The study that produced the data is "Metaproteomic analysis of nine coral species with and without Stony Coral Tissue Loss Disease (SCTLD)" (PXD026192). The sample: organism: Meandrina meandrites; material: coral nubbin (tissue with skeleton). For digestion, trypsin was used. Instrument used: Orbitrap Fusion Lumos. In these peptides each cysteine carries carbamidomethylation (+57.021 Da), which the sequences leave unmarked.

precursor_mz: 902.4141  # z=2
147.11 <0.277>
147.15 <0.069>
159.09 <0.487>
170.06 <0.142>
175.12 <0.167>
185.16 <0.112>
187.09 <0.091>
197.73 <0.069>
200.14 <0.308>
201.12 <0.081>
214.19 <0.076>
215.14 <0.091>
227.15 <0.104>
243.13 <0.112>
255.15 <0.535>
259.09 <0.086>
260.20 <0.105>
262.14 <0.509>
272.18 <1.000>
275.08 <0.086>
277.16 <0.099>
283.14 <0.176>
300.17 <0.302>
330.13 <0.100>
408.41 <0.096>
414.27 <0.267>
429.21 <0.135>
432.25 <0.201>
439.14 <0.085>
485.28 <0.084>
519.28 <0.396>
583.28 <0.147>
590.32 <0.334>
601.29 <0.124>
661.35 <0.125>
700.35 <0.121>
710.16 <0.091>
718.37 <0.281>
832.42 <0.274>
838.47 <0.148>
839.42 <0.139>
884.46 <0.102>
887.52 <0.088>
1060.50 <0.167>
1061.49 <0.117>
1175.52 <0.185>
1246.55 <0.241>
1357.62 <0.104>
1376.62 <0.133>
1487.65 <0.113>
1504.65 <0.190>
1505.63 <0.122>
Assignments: y1+ +K 147.11, y2+ +D 262.14, y4+ +GI 432.25, y5+ +S 519.28, y6+ +A 590.32, y7+ +A 661.35, y8+ +G 718.37, y9+ +N 832.42, y11+ +NN 1060.50, y12+ +D 1175.52, y13+ +A 1246.55, y15+ +EE 1504.65, b2+ +WL 300.17, b3+ +E 429.21, y8-H2O+ 700.35, y14-H2O+ 1357.62, y15-NH3+ 1487.65, a2+ 272.18, internal-LE-CO 215.14, internal-LE 243.13, internal-EE 259.09, internal-EEA 330.13, imm. W 159.09
Leading candidate: WLEEADNNNGAASGIDK
Assignment confidence: 99%
Chemical formula: C75H114N22O30; Calculated mass: 1802.8071 Da; Intensity explained: 60%; Order taken from the database: W1-L2, G14-I15